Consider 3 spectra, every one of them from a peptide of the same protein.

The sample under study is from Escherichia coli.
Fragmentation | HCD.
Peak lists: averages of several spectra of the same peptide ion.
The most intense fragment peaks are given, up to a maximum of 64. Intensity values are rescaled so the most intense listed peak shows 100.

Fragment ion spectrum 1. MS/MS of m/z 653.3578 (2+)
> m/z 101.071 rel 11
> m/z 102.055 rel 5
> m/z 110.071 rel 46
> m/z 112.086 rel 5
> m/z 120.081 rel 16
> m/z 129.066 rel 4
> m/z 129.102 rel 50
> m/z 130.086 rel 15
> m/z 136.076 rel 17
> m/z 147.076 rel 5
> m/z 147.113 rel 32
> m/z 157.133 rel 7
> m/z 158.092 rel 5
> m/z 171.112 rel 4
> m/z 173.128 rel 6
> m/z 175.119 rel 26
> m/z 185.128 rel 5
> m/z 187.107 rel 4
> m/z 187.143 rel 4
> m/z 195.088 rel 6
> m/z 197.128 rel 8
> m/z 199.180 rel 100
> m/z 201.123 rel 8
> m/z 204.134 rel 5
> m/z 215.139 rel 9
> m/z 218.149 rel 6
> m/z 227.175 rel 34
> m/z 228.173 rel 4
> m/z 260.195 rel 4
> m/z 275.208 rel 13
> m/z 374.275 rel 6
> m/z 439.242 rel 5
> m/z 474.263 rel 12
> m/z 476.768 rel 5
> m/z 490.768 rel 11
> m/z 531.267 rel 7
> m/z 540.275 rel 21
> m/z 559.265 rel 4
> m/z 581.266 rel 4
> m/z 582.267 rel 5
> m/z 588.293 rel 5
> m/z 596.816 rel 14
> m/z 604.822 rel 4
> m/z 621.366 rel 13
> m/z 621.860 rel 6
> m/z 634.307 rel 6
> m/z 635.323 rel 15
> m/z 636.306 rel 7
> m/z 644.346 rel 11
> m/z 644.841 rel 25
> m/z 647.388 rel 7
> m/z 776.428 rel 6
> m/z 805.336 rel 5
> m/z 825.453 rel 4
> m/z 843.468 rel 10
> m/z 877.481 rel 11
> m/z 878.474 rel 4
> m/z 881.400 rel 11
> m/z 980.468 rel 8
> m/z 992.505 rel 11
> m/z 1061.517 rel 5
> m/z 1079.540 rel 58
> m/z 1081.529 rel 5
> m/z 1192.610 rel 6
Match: LLSDTEC(cam)LVKK
Probability correct: 99%
Peak identities: {"199.180": "a2", "1079.540": "y9", "129.102": "y1-H2O", "227.175": "b2", "147.113": "y1", "644.841": "p-NH3²⁺", "540.275": "y9²⁺", "130.086": "y1-NH3", "596.816": "y10²⁺", "275.208": "y2", "877.481": "y7", "644.346": "p-H2O²⁺", "992.505": "y8", "201.123": "internal LS", "647.388": "y5", "531.267": "y9-H2O²⁺", "173.128": "internal LS-CO", "1192.610": "y10", "776.428": "y6", "374.275": "y3", "102.055": "immonium E", "1061.517": "y9-H2O", "439.242": "y7²⁺", "878.474": "y7 isotope", "228.173": "internal VK"}

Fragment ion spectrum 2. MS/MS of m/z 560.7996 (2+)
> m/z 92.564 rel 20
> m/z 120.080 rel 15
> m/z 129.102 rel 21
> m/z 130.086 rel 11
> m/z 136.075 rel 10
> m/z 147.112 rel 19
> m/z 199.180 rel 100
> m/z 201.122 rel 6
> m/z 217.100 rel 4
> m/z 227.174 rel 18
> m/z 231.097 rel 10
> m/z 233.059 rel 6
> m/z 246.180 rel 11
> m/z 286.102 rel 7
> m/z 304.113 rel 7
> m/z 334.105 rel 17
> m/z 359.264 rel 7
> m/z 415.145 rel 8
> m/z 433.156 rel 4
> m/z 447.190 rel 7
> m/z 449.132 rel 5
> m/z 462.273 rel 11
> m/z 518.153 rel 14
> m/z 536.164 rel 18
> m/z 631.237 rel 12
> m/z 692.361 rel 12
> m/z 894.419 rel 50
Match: LLSDTECLVK
Probability correct: 99%
Peak identities: {"199.180": "a2", "894.419": "y8", "129.102": "y1-H2O", "147.112": "y1", "227.174": "b2", "334.105": "internal TEC", "692.361": "y6", "246.180": "y2", "130.086": "y1-NH3", "462.273": "y4", "231.097": "internal TE", "447.190": "internal TECL", "286.102": "internal SDT-H2O", "304.113": "internal SDT", "359.264": "y3", "201.122": "internal LS", "233.059": "internal EC", "449.132": "internal DTEC", "217.100": "internal CL", "433.156": "internal SDTE"}

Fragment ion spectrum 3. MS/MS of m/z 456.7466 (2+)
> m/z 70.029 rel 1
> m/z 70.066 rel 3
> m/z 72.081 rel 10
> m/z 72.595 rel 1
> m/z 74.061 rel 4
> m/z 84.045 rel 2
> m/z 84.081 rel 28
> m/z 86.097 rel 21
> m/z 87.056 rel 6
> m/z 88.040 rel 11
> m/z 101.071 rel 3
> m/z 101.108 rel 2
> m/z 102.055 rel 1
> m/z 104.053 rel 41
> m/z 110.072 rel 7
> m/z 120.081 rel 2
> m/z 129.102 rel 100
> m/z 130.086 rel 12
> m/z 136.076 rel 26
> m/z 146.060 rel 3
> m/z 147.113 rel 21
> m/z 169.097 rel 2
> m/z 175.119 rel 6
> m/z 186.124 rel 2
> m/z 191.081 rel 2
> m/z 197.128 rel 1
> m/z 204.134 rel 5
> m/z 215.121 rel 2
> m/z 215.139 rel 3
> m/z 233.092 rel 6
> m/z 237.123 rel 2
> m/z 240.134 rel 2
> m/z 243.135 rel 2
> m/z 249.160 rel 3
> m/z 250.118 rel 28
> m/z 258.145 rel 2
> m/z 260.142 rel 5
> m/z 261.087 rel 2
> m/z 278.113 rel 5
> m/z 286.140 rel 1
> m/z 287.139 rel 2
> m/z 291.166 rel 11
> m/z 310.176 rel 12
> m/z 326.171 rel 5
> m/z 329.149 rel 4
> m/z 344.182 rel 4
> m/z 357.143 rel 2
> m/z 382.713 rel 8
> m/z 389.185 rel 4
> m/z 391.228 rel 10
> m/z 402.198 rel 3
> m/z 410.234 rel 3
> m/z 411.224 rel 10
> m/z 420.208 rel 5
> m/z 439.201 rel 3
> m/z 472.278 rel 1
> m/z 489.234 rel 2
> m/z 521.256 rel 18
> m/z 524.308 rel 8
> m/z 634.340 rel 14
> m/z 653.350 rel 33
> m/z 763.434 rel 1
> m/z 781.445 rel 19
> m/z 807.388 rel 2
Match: MKELTYK
Probability correct: 99%
Peak identities: {"129.102": "y1-H2O", "104.053": "immonium M", "653.350": "y5", "84.081": "immonium K-NH3", "136.076": "immonium Y", "147.113": "y1", "86.097": "immonium L/I", "781.445": "y6", "130.086": "y1-NH3", "310.176": "y2", "391.228": "y6²⁺", "411.224": "y3", "524.308": "y4", "382.713": "y6-NH3²⁺", "260.142": "b2", "326.171": "internal ELT-H2O", "74.061": "immonium T", "389.185": "b3", "344.182": "internal ELT", "215.139": "internal LT", "84.045": "immonium E-H2O", "101.108": "immonium K", "243.135": "internal EL", "258.145": "internal KE", "240.134": "internal KE-H2O", "197.128": "internal LT-H2O", "763.434": "y6-H2O", "472.278": "internal KELT", "102.055": "immonium E"}

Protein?
Phosphoribosylaminoimidazole-succinocarboxamide synthase (purC, P0A7D7).

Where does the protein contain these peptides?
LLSDTECLVK (73-82), LLSDTECLVKK (73-83), MKELTYK (151-157).

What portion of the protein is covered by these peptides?
8% coverage, from 18 of 237 residues.